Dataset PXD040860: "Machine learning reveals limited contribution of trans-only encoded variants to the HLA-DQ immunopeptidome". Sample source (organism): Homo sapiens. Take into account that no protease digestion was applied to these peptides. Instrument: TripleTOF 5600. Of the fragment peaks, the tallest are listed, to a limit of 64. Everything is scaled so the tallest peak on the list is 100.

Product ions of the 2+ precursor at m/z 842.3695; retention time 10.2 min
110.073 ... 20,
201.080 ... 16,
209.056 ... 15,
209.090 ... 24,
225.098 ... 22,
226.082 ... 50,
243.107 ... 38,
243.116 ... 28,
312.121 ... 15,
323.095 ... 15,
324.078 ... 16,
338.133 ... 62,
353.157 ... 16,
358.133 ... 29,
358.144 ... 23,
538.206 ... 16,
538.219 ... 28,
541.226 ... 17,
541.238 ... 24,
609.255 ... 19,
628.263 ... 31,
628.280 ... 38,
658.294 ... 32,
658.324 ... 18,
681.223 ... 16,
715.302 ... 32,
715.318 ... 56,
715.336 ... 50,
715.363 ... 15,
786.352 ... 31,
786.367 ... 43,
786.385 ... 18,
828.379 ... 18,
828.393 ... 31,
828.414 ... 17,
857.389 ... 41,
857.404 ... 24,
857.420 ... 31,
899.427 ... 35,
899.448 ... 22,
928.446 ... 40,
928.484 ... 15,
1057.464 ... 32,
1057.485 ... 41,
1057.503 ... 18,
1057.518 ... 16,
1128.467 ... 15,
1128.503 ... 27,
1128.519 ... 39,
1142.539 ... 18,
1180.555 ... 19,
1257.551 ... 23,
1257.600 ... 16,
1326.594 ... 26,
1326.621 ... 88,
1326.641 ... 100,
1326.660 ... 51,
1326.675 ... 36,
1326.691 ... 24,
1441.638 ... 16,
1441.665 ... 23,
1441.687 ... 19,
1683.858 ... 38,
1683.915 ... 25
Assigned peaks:
658.29,y6
715.32,y7 +G
786.35,y8 +A
857.39,y9 +A
1057.46,y11 +EA
1128.50,y12 +A
1257.55,y13 +E
209.09,b2-18
338.13,b3-18
538.22,b5-18
609.26,b6-18
Hits:
1. EPEAEAEAAAGPGPCER (firm, 99%)
Modifications: none; Formula: C68H106N20O28S; Organism: Homo sapiens; Measured neutral mass: 1682.724 Da; Stretches of unproven order: E1-A4, E7-A8, P12-R17